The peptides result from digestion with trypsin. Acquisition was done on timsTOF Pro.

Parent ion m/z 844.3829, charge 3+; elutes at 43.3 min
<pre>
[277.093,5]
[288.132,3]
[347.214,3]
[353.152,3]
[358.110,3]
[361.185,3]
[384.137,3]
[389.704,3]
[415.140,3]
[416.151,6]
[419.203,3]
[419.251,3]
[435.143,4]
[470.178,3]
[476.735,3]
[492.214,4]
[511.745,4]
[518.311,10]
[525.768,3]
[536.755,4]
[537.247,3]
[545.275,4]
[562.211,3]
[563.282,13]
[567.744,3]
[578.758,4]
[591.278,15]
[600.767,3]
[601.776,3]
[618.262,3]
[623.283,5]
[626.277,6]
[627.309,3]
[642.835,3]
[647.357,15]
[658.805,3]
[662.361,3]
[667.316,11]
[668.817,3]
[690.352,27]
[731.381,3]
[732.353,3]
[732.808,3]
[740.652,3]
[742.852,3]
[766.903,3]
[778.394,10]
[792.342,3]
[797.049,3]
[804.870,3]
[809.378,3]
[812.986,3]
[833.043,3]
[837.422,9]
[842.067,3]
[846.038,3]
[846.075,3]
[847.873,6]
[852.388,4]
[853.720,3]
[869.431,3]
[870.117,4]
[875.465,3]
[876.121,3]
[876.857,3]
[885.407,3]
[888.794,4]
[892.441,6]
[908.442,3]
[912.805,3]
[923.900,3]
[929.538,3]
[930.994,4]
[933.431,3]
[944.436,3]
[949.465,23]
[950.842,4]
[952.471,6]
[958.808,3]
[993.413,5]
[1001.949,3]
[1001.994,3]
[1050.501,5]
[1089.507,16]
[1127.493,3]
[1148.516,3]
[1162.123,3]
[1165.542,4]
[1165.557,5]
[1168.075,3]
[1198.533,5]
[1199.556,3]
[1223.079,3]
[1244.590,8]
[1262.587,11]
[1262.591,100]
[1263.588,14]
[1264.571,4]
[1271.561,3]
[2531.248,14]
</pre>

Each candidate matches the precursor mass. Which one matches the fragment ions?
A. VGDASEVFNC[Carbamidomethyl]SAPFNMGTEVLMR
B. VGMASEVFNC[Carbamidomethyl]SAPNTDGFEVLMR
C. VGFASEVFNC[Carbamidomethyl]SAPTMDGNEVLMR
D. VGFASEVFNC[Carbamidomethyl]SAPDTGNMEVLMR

(D)
Matched b and y ions: 4 for A, 5 for B, 12 for C and 16 for D.

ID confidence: confident
Peak labels: 419.251 (y(3)); 518.311 (y(4)); 647.357 (y(5)); 778.394 (y(6)); 389.704 (y(6) 2+); 892.441 (y(7)); 949.465 (y(8)); 1050.501 (y(9)); 1165.542 (y(10)); 1262.587 (y(11)); 667.316 (y(12) 2+); 847.873 (y(15) 2+); 591.278 (b(6)); 690.352 (b(7)); 837.422 (b(8)); 1198.533 (b(11)); 1148.516 (y(10)-NH3); 1244.590 (y(11)-H2O); 623.283 (y(11)-NH3 2+); 658.805 (y(12)-NH3 2+); 933.431 (b(9)-H2O); 563.282 (a(6)); 1263.588 (y(11) 13C)